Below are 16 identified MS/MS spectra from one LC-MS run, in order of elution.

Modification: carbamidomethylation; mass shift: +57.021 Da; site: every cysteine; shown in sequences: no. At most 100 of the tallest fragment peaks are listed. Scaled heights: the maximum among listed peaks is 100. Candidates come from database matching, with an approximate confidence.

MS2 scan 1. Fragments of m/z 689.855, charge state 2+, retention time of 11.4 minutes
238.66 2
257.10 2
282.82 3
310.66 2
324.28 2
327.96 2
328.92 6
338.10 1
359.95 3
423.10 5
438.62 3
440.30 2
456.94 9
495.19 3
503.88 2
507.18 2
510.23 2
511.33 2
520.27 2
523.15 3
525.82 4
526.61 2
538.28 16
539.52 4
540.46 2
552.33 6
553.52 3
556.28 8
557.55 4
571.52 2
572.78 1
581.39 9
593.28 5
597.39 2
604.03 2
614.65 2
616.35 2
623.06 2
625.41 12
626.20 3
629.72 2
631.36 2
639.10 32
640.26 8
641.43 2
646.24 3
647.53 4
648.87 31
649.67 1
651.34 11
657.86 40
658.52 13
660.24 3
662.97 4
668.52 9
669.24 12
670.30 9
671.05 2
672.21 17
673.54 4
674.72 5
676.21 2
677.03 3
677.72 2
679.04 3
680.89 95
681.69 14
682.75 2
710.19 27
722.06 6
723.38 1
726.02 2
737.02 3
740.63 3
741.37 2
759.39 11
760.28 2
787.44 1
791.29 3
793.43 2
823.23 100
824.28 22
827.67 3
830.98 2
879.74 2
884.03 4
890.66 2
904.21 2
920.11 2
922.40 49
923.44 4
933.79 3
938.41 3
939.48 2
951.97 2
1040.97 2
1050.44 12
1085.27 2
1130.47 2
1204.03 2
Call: EAQKVLASEM[Oxidation]TR 99%
Matched peaks:
* 823.23 = y7
* 680.89 = parent-18(2+)
* 922.40 = y8
* 639.10 = y5
* 710.19 = y6
* 824.28 = y7+i
* 538.28 = b5-18
* 1050.44 = y9
* 625.41 = y11(2+)
* 669.24 = b6
* 651.34 = b6-18
* 456.94 = b4
* 556.28 = b5
* 640.26 = y5+i
* 328.92 = b3
* 423.10 = y3
* 923.44 = y8+i
* 938.41 = b9-18

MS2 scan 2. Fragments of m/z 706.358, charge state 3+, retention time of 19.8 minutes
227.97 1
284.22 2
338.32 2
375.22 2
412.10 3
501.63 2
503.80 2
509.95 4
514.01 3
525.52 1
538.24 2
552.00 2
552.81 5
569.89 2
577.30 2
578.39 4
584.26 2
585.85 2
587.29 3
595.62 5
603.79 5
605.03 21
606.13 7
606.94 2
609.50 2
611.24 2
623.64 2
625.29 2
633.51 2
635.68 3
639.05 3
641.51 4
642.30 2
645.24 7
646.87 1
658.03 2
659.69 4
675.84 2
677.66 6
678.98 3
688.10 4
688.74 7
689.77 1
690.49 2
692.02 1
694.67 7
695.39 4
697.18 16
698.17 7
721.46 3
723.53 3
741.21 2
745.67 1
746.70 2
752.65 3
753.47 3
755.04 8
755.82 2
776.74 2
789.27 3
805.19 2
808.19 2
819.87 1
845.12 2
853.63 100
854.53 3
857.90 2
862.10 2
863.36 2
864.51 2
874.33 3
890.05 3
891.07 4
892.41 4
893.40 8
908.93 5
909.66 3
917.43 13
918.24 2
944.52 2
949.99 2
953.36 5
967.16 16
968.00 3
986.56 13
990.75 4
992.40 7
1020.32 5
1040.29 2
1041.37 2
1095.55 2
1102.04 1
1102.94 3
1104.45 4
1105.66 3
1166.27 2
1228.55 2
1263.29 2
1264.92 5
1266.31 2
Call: AIVQPGGSIKDQDSIEM[Oxidation]ANK 99%
Matched peaks:
* 853.63 = y16(2+)
* 967.16 = y18(2+)
* 917.43 = y17(2+)
* 893.40 = b17(2+)
* 721.46 = y6
* 284.22 = b3

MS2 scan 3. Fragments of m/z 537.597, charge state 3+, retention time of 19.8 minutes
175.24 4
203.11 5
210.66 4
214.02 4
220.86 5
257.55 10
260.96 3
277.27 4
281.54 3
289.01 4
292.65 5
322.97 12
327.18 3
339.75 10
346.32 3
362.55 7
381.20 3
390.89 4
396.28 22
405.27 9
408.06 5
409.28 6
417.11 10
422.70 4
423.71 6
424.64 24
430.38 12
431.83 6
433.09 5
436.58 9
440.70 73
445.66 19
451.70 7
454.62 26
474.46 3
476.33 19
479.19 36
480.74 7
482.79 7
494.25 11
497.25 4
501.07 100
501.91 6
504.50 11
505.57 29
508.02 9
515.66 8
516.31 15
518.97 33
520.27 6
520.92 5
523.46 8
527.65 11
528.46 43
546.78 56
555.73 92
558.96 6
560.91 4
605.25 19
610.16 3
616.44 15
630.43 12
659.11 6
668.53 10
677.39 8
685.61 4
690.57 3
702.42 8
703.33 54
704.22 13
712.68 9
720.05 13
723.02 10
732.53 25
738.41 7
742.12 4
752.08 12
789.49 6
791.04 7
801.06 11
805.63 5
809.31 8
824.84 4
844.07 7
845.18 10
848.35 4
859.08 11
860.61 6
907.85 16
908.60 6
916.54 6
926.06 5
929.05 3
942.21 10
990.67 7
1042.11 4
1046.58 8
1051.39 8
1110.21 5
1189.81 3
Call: FM[Oxidation]DKLTGVSDPEQK 99%
Matched peaks:
* 501.07 = y4
* 555.73 = b10(2+)
* 546.78 = b10-18(2+)
* 703.33 = y6
* 528.46 = y10-18(2+)
* 454.62 = b8(2+)
* 732.53 = y13(2+)
* 396.28 = b7-18(2+)
* 445.66 = b8-18(2+)
* 616.44 = y5
* 704.22 = y6+i
* 430.38 = y8(2+)
* 405.27 = b7(2+)
* 809.31 = b7
* 480.74 = y9(2+)
* 501.91 = y4+i

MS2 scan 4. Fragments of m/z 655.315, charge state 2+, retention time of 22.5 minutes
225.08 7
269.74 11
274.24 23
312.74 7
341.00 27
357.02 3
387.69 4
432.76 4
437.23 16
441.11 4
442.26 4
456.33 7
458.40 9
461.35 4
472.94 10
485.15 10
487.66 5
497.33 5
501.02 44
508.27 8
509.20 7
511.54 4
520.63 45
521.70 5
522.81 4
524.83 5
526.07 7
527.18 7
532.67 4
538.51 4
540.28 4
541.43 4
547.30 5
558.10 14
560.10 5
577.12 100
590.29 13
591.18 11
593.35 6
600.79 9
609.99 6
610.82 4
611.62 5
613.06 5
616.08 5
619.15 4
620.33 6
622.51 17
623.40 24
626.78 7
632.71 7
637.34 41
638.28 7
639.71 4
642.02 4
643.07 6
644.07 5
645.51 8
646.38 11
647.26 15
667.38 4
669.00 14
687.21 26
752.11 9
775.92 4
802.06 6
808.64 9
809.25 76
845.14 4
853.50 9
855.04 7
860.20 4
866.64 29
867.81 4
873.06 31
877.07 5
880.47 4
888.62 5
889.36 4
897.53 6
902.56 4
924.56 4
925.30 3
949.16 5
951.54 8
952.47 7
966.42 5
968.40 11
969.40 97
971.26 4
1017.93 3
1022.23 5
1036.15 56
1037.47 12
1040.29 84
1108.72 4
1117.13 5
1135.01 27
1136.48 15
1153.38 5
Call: GVIACGEDAYVR 99%
Matched peaks:
* 577.12 = y10(2+)
* 969.40 = y8
* 1040.29 = y9
* 809.25 = y7
* 1036.15 = b10
* 520.63 = y9(2+)
* 501.02 = b5
* 873.06 = b9
* 341.00 = b4
* 687.21 = b7
* 623.40 = y5
* 274.24 = y2
* 437.23 = y3
* 558.10 = b6
* 646.38 = parent-18(2+)
* 485.15 = y8(2+)
* 752.11 = y6
* 508.27 = y4
* 802.06 = b8
* 1022.23 = y9-18
* 1153.38 = y10

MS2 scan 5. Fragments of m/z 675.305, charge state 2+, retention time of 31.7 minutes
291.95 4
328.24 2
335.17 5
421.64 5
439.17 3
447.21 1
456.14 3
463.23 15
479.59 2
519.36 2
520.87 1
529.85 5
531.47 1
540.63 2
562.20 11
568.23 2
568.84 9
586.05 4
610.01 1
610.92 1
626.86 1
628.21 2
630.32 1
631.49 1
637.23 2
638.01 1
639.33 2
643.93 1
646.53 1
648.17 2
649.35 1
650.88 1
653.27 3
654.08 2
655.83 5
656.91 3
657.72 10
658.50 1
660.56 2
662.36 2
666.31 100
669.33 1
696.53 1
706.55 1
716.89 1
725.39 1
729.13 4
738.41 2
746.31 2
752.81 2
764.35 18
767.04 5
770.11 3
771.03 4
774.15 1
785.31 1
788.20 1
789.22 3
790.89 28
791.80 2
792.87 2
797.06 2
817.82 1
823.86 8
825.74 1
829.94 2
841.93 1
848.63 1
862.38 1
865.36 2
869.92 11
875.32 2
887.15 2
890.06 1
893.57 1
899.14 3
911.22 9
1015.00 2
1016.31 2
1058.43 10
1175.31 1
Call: QYFFSDVQCR 99%
Matched peaks:
* 666.31 = parent-18(2+)
* 764.35 = y6
* 463.23 = y3
* 562.20 = y4
* 1058.43 = y8
* 911.22 = y7
* 529.85 = y8(2+)
* 335.17 = y2
* 291.95 = b2
* 586.05 = b4
* 439.17 = b3
* 456.14 = y7(2+)

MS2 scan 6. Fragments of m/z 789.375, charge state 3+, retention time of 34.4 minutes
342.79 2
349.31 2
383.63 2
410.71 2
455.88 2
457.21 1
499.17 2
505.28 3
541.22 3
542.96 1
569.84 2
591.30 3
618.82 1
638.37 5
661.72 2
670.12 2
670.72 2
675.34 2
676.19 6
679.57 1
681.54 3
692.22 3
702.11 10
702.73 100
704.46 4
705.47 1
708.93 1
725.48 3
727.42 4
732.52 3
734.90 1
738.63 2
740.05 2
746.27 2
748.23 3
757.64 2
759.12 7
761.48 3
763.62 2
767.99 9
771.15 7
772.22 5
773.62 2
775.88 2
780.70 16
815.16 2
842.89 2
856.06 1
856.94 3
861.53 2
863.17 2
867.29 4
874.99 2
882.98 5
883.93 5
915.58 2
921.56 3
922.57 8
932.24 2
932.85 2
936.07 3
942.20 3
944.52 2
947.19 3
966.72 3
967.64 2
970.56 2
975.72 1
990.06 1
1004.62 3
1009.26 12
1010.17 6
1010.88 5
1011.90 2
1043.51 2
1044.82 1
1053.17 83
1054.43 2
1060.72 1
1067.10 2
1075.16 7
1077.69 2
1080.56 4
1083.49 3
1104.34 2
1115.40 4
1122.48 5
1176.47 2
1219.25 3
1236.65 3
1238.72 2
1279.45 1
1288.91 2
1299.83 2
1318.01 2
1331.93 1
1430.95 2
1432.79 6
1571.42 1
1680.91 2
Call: FNPGGEFTINNEIMDKPEDAK 90%
Matched peaks:
* 1053.17 = y19(2+)
* 702.11 = y12(2+)
* 1075.16 = b19(2+)
* 759.12 = y13(2+)
* 882.98 = y15(2+)
* 541.22 = y5-18
* 1004.62 = y18(2+)
* 1077.69 = b10

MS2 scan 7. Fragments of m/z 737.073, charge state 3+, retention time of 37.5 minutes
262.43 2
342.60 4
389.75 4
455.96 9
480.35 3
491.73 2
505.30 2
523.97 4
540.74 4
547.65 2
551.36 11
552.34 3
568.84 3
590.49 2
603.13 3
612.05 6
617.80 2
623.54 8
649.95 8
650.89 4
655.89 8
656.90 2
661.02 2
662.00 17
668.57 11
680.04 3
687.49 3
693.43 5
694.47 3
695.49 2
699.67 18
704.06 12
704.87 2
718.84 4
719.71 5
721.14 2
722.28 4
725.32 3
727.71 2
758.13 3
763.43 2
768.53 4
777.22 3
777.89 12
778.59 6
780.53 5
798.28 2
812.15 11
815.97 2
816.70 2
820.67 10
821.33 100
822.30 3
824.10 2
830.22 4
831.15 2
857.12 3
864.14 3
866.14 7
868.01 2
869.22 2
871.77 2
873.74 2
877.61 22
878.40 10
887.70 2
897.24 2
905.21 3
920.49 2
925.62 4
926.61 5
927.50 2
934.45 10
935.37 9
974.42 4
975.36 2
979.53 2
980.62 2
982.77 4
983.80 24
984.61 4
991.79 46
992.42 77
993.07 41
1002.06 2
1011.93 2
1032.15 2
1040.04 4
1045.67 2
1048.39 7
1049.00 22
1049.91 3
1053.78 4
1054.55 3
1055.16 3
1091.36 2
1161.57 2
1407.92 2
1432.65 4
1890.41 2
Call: ILDNISFALNKSDKVAFASR 99%
Matched peaks:
* 992.42 = y18(2+)
* 1049.00 = y19(2+)
* 877.61 = y16(2+)
* 699.67 = y19(3+)
* 704.06 = y13(2+)
* 668.57 = y12(2+)
* 551.36 = b10(2+)
* 812.15 = y15-17(2+) or y15-18(2+)
* 820.67 = y15(2+) or b15-18(2+)
* 934.45 = y17(2+)
* 455.96 = b4
* 623.54 = y17(3+)
* 974.42 = b18(2+)
* 777.22 = y14(2+)

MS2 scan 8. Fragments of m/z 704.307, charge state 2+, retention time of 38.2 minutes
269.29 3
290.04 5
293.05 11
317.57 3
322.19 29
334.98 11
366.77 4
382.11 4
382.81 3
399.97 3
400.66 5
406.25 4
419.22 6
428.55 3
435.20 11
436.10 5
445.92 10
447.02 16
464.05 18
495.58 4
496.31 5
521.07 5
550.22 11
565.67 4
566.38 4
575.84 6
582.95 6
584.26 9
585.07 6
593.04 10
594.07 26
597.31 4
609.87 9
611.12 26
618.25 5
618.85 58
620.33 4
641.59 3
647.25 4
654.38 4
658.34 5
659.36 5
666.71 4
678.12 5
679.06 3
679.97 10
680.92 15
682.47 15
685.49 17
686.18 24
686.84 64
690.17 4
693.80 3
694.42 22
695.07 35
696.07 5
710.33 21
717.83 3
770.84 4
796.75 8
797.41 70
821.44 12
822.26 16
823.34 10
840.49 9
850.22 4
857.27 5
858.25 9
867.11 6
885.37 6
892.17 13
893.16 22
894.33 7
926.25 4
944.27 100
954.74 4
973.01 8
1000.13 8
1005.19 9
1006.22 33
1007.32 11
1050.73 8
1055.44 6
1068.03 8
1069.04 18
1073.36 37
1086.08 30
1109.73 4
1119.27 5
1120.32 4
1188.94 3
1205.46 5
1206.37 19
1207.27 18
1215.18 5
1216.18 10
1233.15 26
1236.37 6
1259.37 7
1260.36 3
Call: GNYEFSCDLFR 99%
Matched peaks:
* 944.27 = y7
* 797.41 = y6
* 618.85 = y9(2+)
* 1073.36 = y8
* 695.07 = parent-18(2+)
* 1086.08 = b9
* 322.19 = y2
* 611.12 = b5
* 594.07 = b5-17
* 710.33 = y5
* 464.05 = b4
* 447.02 = b4-17
* 435.20 = y3
* 334.98 = b3
* 550.22 = y4
* 445.92 = b4-18
* 593.04 = b5-18
* 858.25 = b7
* 1236.37 = y9
* 1055.44 = y8-18
* 926.25 = y7-18

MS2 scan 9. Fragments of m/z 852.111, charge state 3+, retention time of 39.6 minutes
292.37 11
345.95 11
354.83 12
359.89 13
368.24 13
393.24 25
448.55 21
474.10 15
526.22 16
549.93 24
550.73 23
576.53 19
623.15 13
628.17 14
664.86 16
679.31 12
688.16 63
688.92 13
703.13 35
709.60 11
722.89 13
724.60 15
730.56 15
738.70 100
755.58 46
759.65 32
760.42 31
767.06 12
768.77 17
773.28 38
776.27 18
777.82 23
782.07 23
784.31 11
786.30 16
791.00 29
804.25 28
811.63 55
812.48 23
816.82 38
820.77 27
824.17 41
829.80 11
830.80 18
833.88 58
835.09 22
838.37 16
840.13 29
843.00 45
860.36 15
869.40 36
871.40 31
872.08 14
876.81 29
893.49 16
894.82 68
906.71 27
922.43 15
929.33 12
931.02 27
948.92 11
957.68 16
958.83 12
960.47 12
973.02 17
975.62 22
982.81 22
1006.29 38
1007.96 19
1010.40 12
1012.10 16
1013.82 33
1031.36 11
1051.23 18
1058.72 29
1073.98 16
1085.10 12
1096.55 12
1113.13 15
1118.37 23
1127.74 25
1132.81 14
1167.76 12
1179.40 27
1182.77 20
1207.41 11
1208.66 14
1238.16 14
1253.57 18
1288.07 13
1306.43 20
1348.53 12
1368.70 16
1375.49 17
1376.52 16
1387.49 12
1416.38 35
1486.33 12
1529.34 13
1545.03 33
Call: VTVQTTQNQLSTDYYPALIVDGK 90%
Matched peaks:
* 1013.82 = y18(2+)
* 777.82 = y14(2+)
* 975.62 = y9
* 1253.57 = y11
* 872.08 = b15(2+)
* 1096.55 = b10-17

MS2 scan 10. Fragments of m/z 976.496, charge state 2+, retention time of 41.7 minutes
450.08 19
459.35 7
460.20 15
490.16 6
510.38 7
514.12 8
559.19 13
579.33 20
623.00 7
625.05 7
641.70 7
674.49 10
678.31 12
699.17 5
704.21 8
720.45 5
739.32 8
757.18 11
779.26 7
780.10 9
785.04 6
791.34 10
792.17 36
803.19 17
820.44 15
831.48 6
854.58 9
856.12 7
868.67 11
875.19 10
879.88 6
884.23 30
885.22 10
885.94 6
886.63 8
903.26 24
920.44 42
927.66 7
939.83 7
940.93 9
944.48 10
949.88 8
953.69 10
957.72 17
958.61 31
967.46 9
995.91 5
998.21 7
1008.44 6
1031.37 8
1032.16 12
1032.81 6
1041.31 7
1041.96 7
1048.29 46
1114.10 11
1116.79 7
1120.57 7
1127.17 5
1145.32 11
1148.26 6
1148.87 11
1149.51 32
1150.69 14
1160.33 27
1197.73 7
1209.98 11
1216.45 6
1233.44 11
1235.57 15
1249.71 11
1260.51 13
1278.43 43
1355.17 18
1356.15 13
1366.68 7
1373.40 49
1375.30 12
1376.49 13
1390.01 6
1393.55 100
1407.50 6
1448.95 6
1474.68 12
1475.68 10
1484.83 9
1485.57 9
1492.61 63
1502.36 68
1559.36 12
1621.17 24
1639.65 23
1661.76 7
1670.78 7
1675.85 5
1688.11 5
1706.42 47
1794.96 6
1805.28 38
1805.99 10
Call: ALGAFVDETQQNVEGFVK 99%
Matched peaks:
* 1393.55 = y12
* 1502.36 = b14
* 1492.61 = y13
* 1373.40 = b13
* 1706.42 = b16
* 1048.29 = y9
* 1278.43 = y11
* 920.44 = y8
* 792.17 = y7
* 1149.51 = y10
* 884.23 = y16(2+)
* 1160.33 = b11
* 903.26 = y8-17
* 1639.65 = y14
* 579.33 = y5
* 450.08 = y4
* 803.19 = b8
* 820.44 = y14(2+)
* 460.20 = b5
* 1150.69 = y10+i
* 1260.51 = y11-18
* 559.19 = b6
* 1376.49 = y12-17
* 1559.36 = b15
* 1032.16 = b10
* 678.31 = y6
* 1485.57 = b14-17
* 940.93 = y17(2+)
* 967.46 = parent-18(2+)
* 1031.37 = y9-17
* 785.04 = b8-18

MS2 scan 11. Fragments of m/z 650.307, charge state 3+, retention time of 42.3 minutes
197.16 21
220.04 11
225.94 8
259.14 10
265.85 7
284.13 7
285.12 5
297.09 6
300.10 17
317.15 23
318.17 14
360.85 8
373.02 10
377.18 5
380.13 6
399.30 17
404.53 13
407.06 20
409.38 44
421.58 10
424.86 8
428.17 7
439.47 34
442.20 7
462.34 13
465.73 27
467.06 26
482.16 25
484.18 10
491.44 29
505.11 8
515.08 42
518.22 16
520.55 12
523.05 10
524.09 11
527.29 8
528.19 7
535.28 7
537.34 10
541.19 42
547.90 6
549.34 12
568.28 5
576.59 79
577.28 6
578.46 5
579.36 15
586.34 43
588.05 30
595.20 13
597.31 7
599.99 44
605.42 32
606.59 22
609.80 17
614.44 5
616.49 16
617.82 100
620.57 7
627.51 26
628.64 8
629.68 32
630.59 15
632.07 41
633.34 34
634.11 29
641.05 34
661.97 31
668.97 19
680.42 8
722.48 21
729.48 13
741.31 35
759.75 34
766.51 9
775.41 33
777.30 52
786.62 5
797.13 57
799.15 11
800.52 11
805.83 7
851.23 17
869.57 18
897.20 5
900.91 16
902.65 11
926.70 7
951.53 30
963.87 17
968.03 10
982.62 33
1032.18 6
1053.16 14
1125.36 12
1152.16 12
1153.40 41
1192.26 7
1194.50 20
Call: LADM[Oxidation]TYQELAYEVMQK 90%
Matched peaks:
* 576.59 = b10(2+)
* 797.13 = y6
* 541.19 = b9(2+)
* 491.44 = y8(2+)
* 399.30 = y6(2+)
* 300.10 = b3
* 505.11 = y4

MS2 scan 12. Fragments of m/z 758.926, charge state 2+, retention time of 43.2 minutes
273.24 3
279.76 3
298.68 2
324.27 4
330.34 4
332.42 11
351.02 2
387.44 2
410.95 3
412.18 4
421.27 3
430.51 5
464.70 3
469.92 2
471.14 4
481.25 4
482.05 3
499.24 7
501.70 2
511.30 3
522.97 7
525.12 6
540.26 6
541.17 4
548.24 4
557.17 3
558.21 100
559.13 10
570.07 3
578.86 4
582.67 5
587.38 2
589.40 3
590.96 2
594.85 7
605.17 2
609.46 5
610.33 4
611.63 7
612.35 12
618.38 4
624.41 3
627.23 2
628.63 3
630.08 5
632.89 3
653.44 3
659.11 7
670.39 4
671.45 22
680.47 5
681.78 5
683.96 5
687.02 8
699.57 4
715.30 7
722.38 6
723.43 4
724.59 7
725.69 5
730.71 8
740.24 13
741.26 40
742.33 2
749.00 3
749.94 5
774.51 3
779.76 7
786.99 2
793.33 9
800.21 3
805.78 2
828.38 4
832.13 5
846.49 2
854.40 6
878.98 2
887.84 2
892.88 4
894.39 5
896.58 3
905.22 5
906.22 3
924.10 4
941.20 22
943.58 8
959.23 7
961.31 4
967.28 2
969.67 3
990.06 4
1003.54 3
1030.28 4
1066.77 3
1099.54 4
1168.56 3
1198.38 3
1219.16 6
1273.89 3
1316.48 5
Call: TVIQGLFSIPENAK 90%
Matched peaks:
* 558.21 = y5
* 741.26 = b7-18 or y7-17
* 671.45 = y6
* 740.24 = y7-18
* 612.35 = b6
* 332.42 = y3
* 559.13 = y5+i
* 499.24 = b5
* 540.26 = y5-18
* 481.25 = b5-18
* 828.38 = b8-18
* 1168.56 = b11-17
* 846.49 = b8

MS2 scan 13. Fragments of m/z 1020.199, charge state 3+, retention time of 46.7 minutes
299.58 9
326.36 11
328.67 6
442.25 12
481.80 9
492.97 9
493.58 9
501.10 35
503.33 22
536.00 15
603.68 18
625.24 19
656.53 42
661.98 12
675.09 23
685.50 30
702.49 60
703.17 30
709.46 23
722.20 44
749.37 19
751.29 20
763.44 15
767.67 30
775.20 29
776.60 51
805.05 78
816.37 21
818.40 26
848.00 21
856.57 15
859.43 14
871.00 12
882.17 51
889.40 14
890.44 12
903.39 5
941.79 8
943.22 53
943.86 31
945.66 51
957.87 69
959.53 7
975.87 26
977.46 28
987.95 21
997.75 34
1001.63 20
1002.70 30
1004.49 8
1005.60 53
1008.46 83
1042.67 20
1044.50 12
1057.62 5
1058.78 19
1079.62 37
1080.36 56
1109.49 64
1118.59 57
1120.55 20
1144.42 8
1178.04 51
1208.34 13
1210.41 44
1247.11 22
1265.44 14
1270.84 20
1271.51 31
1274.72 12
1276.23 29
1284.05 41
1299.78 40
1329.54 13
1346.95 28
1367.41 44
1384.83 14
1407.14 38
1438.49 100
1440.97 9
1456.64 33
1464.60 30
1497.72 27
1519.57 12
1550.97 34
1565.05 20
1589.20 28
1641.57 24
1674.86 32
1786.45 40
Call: YITDALQPLEPESTEVVEVEIPIGTSTK 90%
Matched peaks:
* 1008.46 = b18(2+)
* 805.05 = b7
* 957.87 = y18(2+)
* 943.22 = b17(2+)
* 1284.05 = y24(2+) or b23(2+)
* 1786.45 = b16
* 1456.64 = b27(2+)
* 703.17 = y7
* 816.37 = y8
* 536.00 = a5
* 1044.50 = y10
* 492.97 = y5 or b4
* 1144.42 = b10
* 1057.62 = b19(2+)

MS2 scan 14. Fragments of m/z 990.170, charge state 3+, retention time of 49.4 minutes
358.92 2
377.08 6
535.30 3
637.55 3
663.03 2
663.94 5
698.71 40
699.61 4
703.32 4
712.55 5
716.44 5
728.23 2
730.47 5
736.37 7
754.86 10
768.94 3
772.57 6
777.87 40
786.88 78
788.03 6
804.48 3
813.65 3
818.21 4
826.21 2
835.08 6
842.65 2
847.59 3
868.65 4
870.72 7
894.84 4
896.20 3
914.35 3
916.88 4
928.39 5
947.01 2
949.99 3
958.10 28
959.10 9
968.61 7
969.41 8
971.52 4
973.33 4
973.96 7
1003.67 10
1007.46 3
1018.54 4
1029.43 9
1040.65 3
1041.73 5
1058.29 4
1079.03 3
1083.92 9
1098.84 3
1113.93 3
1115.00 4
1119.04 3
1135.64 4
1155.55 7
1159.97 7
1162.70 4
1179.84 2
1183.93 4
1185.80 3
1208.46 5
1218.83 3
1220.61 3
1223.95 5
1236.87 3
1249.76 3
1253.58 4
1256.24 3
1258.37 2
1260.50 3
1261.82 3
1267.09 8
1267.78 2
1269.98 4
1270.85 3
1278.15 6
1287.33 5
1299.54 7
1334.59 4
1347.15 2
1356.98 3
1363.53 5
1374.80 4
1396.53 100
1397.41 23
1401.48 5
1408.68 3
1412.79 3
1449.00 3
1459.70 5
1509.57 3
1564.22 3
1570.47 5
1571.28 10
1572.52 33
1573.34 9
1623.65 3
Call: GVEAGKISGAVGTFANIPPFVEEYVCEK 99%
Matched peaks:
* 1396.53 = y11
* 786.88 = b17(2+)
* 698.71 = y11(2+)
* 777.87 = b17-18(2+)
* 1572.52 = b17
* 1397.41 = y11+i
* 1573.34 = b17+i
* 969.41 = b11
* 1267.09 = b25(2+)
* 1299.54 = y10
* 1278.15 = y23(2+)
* 1459.70 = b16
* 1623.65 = y13
* 535.30 = y4
* 1113.93 = y20(2+)
* 1509.57 = y12

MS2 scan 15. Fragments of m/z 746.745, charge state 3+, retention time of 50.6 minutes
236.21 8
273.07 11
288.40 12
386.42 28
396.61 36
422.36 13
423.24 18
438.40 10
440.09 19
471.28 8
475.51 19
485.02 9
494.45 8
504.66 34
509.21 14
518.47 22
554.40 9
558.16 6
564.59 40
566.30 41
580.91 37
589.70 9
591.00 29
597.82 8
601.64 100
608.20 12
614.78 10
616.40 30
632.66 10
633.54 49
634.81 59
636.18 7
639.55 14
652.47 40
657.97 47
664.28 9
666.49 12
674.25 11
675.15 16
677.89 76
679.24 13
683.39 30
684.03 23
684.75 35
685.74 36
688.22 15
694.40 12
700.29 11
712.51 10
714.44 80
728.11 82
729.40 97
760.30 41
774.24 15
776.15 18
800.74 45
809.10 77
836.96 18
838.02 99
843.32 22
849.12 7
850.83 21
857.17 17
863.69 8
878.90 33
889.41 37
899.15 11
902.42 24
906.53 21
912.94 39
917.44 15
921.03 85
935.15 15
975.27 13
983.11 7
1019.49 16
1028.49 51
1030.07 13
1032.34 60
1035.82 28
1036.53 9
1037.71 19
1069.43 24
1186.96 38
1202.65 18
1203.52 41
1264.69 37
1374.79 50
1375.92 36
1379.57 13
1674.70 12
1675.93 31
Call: IVTIGGGSSYTPELIEGYILR 90%
Matched peaks:
* 601.64 = y10(2+)
* 838.02 = b17(2+)
* 1032.34 = b20(2+)
* 652.47 = y11(2+)
* 564.59 = y4
* 906.53 = y17(2+)
* 1202.65 = y10
* 917.44 = b10-18
* 688.22 = b14(2+)
* 288.40 = y2
* 1674.70 = b17
* 1036.53 = b11
* 863.69 = y7
* 558.16 = b12-18(2+)

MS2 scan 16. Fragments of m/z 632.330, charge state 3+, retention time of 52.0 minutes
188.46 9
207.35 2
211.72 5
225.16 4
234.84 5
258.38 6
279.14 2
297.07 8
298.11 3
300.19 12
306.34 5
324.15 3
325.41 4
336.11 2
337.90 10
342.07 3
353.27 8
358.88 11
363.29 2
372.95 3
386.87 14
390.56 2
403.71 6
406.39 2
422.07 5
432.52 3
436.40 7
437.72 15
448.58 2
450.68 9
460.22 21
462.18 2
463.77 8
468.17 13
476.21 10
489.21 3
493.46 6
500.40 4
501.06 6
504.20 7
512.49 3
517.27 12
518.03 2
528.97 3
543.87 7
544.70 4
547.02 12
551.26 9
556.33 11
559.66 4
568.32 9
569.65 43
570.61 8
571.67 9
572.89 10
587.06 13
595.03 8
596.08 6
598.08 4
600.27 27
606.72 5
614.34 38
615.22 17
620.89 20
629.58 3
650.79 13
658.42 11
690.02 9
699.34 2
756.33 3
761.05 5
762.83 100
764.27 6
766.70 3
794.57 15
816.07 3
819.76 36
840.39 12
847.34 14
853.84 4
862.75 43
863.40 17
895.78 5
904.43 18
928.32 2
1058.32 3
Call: GLSIFDMVQFVPKEER 98%
Matched peaks:
* 762.83 = y12(2+)
* 569.65 = b10(2+)
* 862.75 = y14(2+)
* 819.76 = y13(2+)
* 460.22 = y11(3+)
* 904.43 = y7
* 863.40 = b8
* 517.27 = y8(2+)
* 658.42 = y5
* 353.27 = b4-18
* 764.27 = b7

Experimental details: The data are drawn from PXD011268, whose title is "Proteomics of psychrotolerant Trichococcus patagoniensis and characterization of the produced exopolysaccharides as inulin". The sample analysed here came from Trichococcus patagoniensis. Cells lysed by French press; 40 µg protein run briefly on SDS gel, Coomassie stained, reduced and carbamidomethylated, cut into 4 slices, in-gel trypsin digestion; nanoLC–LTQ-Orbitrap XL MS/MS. Recorded for this sample: strain: DSM 18806T; material: cells; treatment: growth at 30 °C; extract: French press lysate, in-gel tryptic digest; fraction: gel slice b. Proteins were cut into peptides with trypsin. Fragmentation by CID. The fragment scans are low resolution (about ±0.5 m/z).